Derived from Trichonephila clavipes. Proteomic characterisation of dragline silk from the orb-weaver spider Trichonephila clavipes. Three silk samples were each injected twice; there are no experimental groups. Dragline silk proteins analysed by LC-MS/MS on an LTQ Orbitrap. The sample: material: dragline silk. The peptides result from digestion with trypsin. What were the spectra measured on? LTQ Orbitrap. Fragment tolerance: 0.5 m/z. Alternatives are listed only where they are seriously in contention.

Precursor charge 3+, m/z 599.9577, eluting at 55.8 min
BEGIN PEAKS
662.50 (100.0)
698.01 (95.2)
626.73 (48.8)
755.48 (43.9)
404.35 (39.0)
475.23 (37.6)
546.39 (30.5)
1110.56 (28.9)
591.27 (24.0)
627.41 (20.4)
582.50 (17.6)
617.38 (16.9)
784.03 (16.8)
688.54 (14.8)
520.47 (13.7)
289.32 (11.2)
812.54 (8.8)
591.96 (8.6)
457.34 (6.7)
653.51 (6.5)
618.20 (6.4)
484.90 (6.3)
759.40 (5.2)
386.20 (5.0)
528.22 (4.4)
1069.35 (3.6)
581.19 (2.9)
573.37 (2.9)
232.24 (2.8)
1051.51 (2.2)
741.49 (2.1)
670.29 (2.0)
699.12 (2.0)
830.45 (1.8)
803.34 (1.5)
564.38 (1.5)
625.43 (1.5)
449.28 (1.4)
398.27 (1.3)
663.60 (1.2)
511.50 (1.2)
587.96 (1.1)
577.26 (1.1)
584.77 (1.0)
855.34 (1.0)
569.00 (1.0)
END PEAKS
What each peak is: 232.24 y2 | 289.32 y3 | 404.35 y4 | 475.23 y5 | 546.39 y6 | 617.38 y7 | 688.54 y8 | 759.40 y9 | 484.90 b12++ | 520.47 b13++ | 1110.56 b14 | 591.27 b15++ | 626.73 b16++ | 662.50 b17++ | 698.01 b18++ | 386.20 y4-H2O | 457.34 y5-H2O | 528.22 y6-H2O | 741.49 y9-H2O | 582.50 b15-H2O++ | 653.51 b17-H2O++ | 755.48 b9 or b19++ | 784.03 b20++ or y20-H2O++ | 618.20 y7 isotope
Candidate: RGPGGESGGAAAAAAAAADGGR [99%]
Explained intensity: 89%
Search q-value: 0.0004
Protein: Major ampullate spidroin 3B variant 1 (MaSp3B1, A0A8X6WL15)
Position in protein: 2182-2203
Organism: Trichonephila clavipes
Residues whose order the peaks leave open: R1-A12, G21-R22